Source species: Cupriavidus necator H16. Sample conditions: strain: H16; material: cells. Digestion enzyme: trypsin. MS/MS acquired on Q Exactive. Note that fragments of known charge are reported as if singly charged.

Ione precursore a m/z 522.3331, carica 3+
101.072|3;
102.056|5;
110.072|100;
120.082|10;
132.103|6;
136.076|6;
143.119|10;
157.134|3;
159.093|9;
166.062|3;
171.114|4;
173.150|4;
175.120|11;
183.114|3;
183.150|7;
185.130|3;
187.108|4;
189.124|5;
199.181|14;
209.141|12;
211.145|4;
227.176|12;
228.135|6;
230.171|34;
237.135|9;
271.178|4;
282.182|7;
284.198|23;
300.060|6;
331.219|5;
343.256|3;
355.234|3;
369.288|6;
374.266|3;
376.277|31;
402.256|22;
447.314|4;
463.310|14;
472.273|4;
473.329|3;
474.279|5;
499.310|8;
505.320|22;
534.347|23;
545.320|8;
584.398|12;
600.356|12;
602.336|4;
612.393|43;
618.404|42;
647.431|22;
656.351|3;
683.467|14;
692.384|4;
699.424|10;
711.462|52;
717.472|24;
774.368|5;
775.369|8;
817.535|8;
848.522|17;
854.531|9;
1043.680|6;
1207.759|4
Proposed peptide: (tmt)-TAPIVHVLEK(tmt) (99%)
PTMs: a TMT 6/10/11-plex tag on the N-terminus and a TMT 6/10/11-plex tag on K10 | Calculated mass: 1563.9754 Da | Error: +1.3 ppm | Share of listed intensity explained: 61% | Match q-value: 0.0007 | From protein: Cyclic nucleotide-binding domain-containing protein (hoxI, Q79IN9) | Protein positions: 75-84 | Protein's organism: Cupriavidus necator | Precursor neutral mass: 1563.977 Da | Order not shown by the fragments: none
Identified fragments:
101.072|3 (n/a);
102.056|5 (Imm-E);
110.072|100 (Imm-H);
120.082|10 (n/a);
132.103|6 (n/a);
136.076|6 (n/a);
143.119|10 (n/a);
157.134|3 (n/a);
159.093|9 (n/a);
166.062|3 (n/a);
171.114|4 (n/a);
173.150|4 (n/a);
175.120|11 (n/a);
183.114|3 (n/a);
183.150|7 (internal PI-28);
185.130|3 (n/a);
187.108|4 (n/a);
189.124|5 (n/a);
199.181|14 (n/a);
209.141|12 (internal VH-28);
211.145|4 (internal PI);
227.176|12 (n/a);
228.135|6 (n/a);
230.171|34 (cleaved tag);
237.135|9 (internal VH);
271.178|4 (n/a);
282.182|7 (internal API);
284.198|23 (n/a);
300.060|6 (n/a);
331.219|5 (b1);
343.256|3 (n/a);
355.234|3 (n/a);
369.288|6 (n/a);
374.266|3 (n/a);
376.277|31 (y1);
402.256|22 (b2);
447.314|4 (n/a);
463.310|14 (n/a);
472.273|4 (n/a);
473.329|3 (n/a);
474.279|5 (n/a);
499.310|8 (b3);
505.320|22 (y2);
534.347|23 (n/a);
545.320|8 (n/a);
584.398|12 (a4);
600.356|12 (n/a);
602.336|4 (n/a);
612.393|43 (b4);
618.404|42 (y3);
647.431|22 (n/a);
656.351|3 (n/a);
683.467|14 (a5);
692.384|4 (n/a);
699.424|10 (n/a);
711.462|52 (b5);
717.472|24 (y4);
774.368|5 (n/a);
775.369|8 (n/a);
817.535|8 (n/a);
848.522|17 (b6);
854.531|9 (y5);
1043.680|6 (n/a);
1207.759|4 (n/a)